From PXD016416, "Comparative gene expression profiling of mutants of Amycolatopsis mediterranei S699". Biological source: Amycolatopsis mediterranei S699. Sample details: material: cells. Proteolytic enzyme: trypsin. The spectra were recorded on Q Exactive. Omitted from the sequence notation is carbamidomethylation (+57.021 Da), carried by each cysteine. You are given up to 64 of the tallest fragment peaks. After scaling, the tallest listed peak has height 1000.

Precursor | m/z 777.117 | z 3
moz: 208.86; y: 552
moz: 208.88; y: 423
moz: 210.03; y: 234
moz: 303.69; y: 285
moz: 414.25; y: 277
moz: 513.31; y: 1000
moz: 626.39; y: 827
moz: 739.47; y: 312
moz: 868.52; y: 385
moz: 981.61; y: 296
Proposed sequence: IDVAPTVEELAPILEILPIQR
Posterior probability: 0.90
Also possible: none in contention
Calculated mass: 2328.3304 Da; Bonds covered: 5 of 20; Protein: Glucosamine-6-phosphate deaminase (RAM_44060, A0A9R0UDT2); Precursor neutral mass: 2328.329 Da; Stretches of unproven order: I1-I13, P18-R21
Fragment annotation: [(513.31, "y4"), (626.39, "y5"), (739.47, "y6"), (868.52, "y7"), (981.61, "y8")]